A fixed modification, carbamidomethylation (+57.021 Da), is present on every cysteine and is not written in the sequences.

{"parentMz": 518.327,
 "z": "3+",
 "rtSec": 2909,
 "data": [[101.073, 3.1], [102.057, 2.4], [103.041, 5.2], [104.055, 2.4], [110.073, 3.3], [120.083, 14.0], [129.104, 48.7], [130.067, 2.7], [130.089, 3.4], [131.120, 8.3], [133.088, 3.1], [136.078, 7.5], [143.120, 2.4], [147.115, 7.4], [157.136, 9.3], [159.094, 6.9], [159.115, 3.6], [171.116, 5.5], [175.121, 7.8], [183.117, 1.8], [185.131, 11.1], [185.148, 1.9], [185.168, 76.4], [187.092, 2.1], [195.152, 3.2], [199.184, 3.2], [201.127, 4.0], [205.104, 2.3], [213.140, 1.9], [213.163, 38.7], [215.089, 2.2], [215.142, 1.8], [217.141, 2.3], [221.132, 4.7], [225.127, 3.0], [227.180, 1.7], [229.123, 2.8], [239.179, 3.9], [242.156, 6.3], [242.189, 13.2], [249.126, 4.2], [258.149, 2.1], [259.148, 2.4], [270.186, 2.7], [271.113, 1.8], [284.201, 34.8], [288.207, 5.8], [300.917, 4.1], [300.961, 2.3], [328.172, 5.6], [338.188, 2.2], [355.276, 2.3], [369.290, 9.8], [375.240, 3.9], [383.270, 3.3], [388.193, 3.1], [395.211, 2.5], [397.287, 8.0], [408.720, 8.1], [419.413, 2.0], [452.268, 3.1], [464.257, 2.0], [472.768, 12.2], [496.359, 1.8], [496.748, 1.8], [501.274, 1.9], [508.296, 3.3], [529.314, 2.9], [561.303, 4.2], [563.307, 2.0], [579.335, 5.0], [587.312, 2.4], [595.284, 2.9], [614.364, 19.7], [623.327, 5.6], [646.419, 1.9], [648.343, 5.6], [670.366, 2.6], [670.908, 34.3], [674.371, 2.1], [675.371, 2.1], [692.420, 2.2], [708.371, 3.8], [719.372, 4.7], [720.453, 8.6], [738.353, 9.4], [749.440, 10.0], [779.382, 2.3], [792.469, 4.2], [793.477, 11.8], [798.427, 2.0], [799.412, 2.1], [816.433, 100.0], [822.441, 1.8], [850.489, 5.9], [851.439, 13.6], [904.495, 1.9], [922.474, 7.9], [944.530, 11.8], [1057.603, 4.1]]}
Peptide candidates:
- IVLGLLKPASGEVTR [confident]
Mods: none; Chemical formula: C70H125N19O20; Theoretical neutral mass: 1551.9348 Da; Explained intensity: 56%; Order taken from the database: I1-V2, G11-E12, V13-T14
Assignments: 102.057: immonium E, 143.120: int. LG-CO, 171.116: int. LG, 175.121: y1, 183.117: int. VT-H2O, 185.168: a2, 195.152: b2-H2O, 199.184: int. LL-CO, 201.127: int. VT, 213.163: b2, 227.180: int. LL, 229.123: int. EV, 242.189: int. LK, 270.186: int. VLG, 284.201: int. LGL, 355.276: a4, 375.240: y3, 383.270: b4, 397.287: int. LGLL, 408.720: y8 2+, 464.257: y9-NH3 2+, 472.768: y9 2+, 496.359: b5, 529.314: y10 2+, 561.303: y5, 614.364: y12 2+, 648.343: y6, 670.908: y13 2+, 719.372: y7, 798.427: y8-H2O, 799.412: y8-NH3, 816.433: y8, 944.530: y9

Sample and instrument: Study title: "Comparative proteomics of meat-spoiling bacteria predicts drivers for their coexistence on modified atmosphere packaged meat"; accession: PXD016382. Recorded for this sample: material: bacterial cells; medium: meat simulation medium; time: exponential growth phase. Digest: trypsin. The mass spectrometer used was Q Exactive HF-X, with HCD as the fragmentation method.